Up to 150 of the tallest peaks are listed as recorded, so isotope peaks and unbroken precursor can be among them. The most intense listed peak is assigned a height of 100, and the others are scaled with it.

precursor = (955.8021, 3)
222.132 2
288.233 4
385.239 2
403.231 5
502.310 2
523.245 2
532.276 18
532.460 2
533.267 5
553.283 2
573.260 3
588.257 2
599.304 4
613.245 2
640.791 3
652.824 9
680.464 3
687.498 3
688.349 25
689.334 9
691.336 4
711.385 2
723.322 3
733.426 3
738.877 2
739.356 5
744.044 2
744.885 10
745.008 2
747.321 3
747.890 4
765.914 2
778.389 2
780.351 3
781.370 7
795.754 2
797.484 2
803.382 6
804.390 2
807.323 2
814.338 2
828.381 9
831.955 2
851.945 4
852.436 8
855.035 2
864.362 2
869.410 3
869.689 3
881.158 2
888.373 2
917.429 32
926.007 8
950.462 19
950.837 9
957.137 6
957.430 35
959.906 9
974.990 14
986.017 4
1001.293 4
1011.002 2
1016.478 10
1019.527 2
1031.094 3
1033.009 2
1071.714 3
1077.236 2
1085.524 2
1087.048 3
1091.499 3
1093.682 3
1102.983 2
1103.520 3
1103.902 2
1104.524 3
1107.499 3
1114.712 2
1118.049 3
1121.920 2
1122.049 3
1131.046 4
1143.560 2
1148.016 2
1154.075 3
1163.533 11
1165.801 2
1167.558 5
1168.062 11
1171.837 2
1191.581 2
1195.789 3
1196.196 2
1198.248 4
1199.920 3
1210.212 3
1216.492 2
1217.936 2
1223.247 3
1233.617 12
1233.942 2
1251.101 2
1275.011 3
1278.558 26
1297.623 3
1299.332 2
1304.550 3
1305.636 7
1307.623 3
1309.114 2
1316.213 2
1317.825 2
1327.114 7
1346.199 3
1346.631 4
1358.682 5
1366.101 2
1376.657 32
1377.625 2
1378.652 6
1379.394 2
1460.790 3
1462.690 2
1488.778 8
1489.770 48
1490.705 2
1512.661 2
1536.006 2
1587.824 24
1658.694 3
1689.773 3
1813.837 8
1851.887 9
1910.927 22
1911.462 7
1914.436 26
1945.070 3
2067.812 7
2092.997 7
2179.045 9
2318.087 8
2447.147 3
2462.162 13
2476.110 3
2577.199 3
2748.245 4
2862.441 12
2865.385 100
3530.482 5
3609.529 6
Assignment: TLGLYGKDQQEAALVDM[Oxidation]VNDGVEDLR
Est. probability: 98%
Calculated monoisotopic mass: 2864.3862 Da
Precursor mass error: -0.6 ppm
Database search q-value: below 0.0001
Taxon: Homo sapiens
Neutral mass: 2864.384 Da
Order not shown by the fragments: T1-G3, D8-E11, D24-R26
Labelled peaks:
385.239 b(4)
403.231 y(3)
532.276 y(4)
573.260 y(10)-H2O++
652.824 b(12)++
688.349 y(6)
733.426 b(7)
744.885 b(14)++
781.370 y(14)++
803.382 y(7)
804.390 y(7) isotope
851.945 b(16)++
917.429 y(8)
974.990 b(18)++
1016.478 y(9)
1118.049 b(21)++
1122.049 y(20)-H2O++
1131.046 y(20)++
1163.533 y(10)
1167.558 b(22)++
1168.062 b(22)++ isotope
1233.617 b(11)
1278.558 y(11)
1297.623 y(23)++
1358.682 b(13)-NH3
1377.625 y(12)
1488.778 b(14)
1490.705 y(13)
1587.824 b(15)
2318.087 y(21)
2577.199 y(23)-NH3
2865.385 prec

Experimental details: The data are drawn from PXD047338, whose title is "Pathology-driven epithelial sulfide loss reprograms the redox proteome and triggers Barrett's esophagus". Taxonomy: Homo sapiens. The enzyme used for digestion was trypsin. The data come from timsTOF Pro 2.